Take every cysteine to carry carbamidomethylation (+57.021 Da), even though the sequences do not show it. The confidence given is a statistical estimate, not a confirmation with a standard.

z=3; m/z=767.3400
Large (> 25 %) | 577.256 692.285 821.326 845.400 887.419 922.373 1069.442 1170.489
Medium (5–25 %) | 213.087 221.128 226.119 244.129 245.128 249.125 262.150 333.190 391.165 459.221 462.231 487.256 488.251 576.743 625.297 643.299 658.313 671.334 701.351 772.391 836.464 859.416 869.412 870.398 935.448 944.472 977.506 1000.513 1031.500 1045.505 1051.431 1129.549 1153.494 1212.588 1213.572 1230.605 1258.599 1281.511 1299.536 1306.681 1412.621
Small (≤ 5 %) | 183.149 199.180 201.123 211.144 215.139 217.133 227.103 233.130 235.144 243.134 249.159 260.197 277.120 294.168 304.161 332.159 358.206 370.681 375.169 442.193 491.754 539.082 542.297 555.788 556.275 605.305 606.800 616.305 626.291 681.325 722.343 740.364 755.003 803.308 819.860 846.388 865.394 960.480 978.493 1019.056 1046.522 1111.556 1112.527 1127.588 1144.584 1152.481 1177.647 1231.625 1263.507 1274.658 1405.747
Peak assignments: {"922.37": "y8", "821.33": "y7", "1069.44": "y9", "692.29": "y6", "1170.49": "y10", "577.26": "y5", "887.42": "b8", "1299.54": "y11", "459.22": "b4", "462.23": "y4", "1000.51": "b9", "1129.55": "b10", "643.30": "b6", "1281.51": "y11-H2O", "249.13": "internal-TF", "1212.59": "b11-H2O", "1230.61": "b11", "870.40": "b8-NH3", "625.30": "b6-H2O", "1051.43": "y9-H2O", "226.12": "b2-H2O", "245.13": "y2-NH3", "333.19": "y3", "221.13": "internal-TF-CO", "1213.57": "b11-NH3", "869.41": "b8-H2O", "262.15": "y2", "244.13": "b2", "1412.62": "y12", "1153.49": "y10-H2O 13C", "576.74": "y10-H2O++", "487.26": "internal-PFIE", "227.10": "b2-NH3", "491.75": "b9-H2O++", "606.80": "b11-H2O++", "1152.48": "y10-H2O", "722.34": "b7-H2O", "819.86": "y14-H2O++", "542.30": "internal-PSPFI", "803.31": "y7-H2O", "556.28": "b5", "370.68": "b7++", "740.36": "b7", "1112.53": "b10-NH3", "243.13": "internal-IE", "1111.56": "b10-H2O", "332.16": "internal-SPF", "442.19": "b4-NH3", "215.14": "internal-IE-CO"}
Top hit: DKNTPSPFIETFTEDDEASR picked at isotope +1
Est. probability: 0.90
PTMs: none | Calculated monoisotopic mass: 2298.0288 Da | Bonds covered: 16 of 19 | Species: Homo sapiens

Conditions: Sample organism: Homo sapiens. Conditions of this sample: material: exosomes (extracellular vesicles) from AML blasts; clinical group: acute myeloid leukemia; method: LC-MS/MS, Q Exactive. Proteins were digested with trypsin. Ion dissociation was performed by HCD.